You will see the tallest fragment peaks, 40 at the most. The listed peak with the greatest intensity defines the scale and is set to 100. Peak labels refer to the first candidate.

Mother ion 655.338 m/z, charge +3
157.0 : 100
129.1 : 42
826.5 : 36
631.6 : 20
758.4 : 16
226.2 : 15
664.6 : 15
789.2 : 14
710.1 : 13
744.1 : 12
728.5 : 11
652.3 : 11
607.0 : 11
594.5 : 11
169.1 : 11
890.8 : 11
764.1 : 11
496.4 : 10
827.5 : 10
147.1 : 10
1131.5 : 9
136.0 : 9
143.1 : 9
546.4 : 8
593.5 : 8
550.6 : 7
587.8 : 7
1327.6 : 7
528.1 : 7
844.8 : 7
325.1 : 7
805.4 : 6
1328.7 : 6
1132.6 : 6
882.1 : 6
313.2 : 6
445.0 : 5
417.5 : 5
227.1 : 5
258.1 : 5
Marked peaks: {"y1+ +K": 147.1, "y5+": 546.4, "y7+ +D(-h2o)D": 758.4, "y10+ +EDE": 1131.5, "y12+ +PV": 1327.6, "y12++": 664.6, "y13++ +K": 728.5, "y15++ +PV": 826.5, "y16++ +K": 890.8, "b3+ +SPK": 313.2, "b8++": 417.5, "b12++": 652.3, "b13++ +D": 710.1, "b15++ +TG": 789.2, "y1-H2O+": 129.1, "y2-NH3+": 258.1, "a2+ or b3++": 157.0, "y11-H2O++ or b17+++": 607.0, "y10+ isotope": 1132.6, "y12+ isotope": 1328.7}
Best match: SPKPVKPVEDED(-h2o)DTGLQK - uncertain; alternatively SPKPVKPVEDEDD(-h2o)TGLQK - outside chance; alternatively SPKPVKPVED(-h2o)EDDTGLQK - outside chance
The doubt is over which residue is modified.
Precursor neutral mass: 1962.992 Da

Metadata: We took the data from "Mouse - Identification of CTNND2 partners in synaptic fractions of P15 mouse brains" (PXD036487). Organism: Mus musculus. Sample details: strain: Swiss; material: brain synaptic membrane fraction; time: postnatal day 15. The digest was prepared with trypsin. How were the spectra acquired? On Orbitrap Fusion, using HCD. MS2 resolution: low (0.5 m/z tolerance).